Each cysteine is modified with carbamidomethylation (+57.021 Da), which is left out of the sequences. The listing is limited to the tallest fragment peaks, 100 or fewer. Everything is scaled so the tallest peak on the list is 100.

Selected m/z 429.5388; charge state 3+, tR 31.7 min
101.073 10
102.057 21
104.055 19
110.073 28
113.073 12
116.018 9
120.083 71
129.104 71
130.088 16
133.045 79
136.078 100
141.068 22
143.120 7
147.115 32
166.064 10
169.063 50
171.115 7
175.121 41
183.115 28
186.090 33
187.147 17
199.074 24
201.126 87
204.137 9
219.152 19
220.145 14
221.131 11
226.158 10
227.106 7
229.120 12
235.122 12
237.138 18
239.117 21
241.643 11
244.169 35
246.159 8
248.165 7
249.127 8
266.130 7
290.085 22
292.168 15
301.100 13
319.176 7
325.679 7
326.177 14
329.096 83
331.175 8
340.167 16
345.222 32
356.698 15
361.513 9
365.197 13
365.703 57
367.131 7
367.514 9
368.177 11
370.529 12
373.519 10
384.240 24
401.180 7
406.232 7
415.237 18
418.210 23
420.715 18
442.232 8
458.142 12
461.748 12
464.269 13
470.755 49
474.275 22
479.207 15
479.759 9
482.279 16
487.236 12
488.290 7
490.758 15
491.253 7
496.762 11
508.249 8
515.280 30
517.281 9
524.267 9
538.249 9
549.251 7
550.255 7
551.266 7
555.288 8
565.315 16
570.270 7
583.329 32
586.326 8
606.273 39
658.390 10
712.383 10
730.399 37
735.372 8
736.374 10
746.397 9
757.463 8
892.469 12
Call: (-18.01)-EGCEVFTHTPK - 0.75; another sequence or form - 0.25
Measured neutral mass: 1285.595 Da
What each peak is: {"y1": 147.115, "y2": 244.169, "y3": 345.222, "y4": 482.279, "y4++": 241.643, "y5": 583.329, "y5++": 292.168, "y6": 730.399, "y6++": 365.703, "y7++": 415.237, "y8++": 479.759, "y9+++": 373.519, "b2": 169.063, "b3": 329.096, "b4": 458.142, "y1-H2O": 129.104, "y1-NH3": 130.088, "y2-H2O": 226.158, "y4-H2O": 464.269, "y5-H2O": 565.315, "y6-H2O": 712.383, "y6-H2O++": 356.698, "y7-H2O++": 406.232, "y8-H2O++": 470.755, "y9-NH3++": 551.266, "a2": 141.068, "a3": 301.100, "int(THT)": 340.167, "int(FTHT)": 487.236, "imm. E": 102.057, "imm. H": 110.073, "imm. F": 120.083, "imm. C(cam)": 133.045}

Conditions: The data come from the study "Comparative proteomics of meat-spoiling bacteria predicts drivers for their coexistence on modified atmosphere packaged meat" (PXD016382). Sample details: material: bacterial cells; medium: meat simulation medium; time: exponential growth phase. The protease here was trypsin. Instrument and fragmentation method: Q Exactive HF-X, HCD.